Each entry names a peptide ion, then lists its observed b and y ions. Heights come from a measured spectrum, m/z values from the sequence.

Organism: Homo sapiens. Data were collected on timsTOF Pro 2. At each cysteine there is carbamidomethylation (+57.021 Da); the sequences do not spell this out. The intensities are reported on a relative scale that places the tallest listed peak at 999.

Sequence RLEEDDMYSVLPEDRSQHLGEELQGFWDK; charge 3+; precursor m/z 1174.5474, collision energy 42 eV
399.235; 323 (b3) | 595.287; 215 (y4) | 661.325; 392 (y11(2+)) | 1101.000; 999 (b18(2+)) | 1321.642; 118 (y11)
1382.655; 705 (y23(2+)) | 1562.204; 274 (y26(2+)) | 1626.725; 490 (y27(2+))

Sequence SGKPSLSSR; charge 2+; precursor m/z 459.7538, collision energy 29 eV
262.151; 589 (y2) | 349.183; 478 (y3) | 462.267; 999 (y4) | 549.299; 461 (y5) | 646.352; 845 (y6)

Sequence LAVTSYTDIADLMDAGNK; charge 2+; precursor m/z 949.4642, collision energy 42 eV
284.197; 624 (b3) | 385.245; 375 (b4) | 389.214; 890 (y4) | 472.277; 999 (b5) | 504.241; 609 (y5)
635.282; 203 (y6) | 635.340; 156 (b6) | 748.366; 562 (y7) | 863.393; 359 (y8) | 934.430; 624 (y9)
964.499; 624 (b9) | 1035.536; 172 (b10) | 1150.563; 453 (b11) | 1162.541; 687 (y11) | 1263.589; 812 (y12)
1426.652; 156 (y13) | 1513.684; 172 (y14)

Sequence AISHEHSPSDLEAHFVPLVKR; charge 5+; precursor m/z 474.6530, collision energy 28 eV
258.187; 309 (y4(2+)) | 303.214; 335 (y2) | 402.282; 375 (y3) | 430.206; 131 (b8(2+)) | 498.311; 197 (y8(2+))
515.366; 79 (y4) | 533.830; 519 (y9(2+)) | 538.262; 480 (b5) | 612.419; 999 (y5) | 652.299; 355 (b12(2+))
654.893; 322 (y11(2+)) | 675.321; 322 (b6) | 687.818; 145 (b13(2+)) | 711.488; 243 (y6) | 755.922; 388 (y13(2+))
858.556; 270 (y7) | 995.615; 191 (y8) | 1303.591; 66 (b12) | 1374.628; 532 (b13)

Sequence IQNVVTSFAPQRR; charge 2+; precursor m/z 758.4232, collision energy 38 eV
242.150; 999 (b2) | 356.193; 426 (b3) | 455.261; 777 (b4) | 556.331; 814 (y4) | 627.369; 555 (y5)
655.377; 796 (b6) | 742.409; 518 (b7) | 1341.727; 407 (b12)

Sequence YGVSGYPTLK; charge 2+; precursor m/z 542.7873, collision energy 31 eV
221.092; 94 (b2) | 260.197; 171 (y2) | 320.160; 122 (b3) | 361.245; 92 (y3) | 407.193; 173 (b4)
458.297; 914 (y4) | 464.214; 42 (b5) | 621.361; 79 (y5) | 627.277; 101 (b6) | 678.382; 354 (y6)
765.414; 999 (y7) | 864.483; 219 (y8) | 921.504; 146 (y9)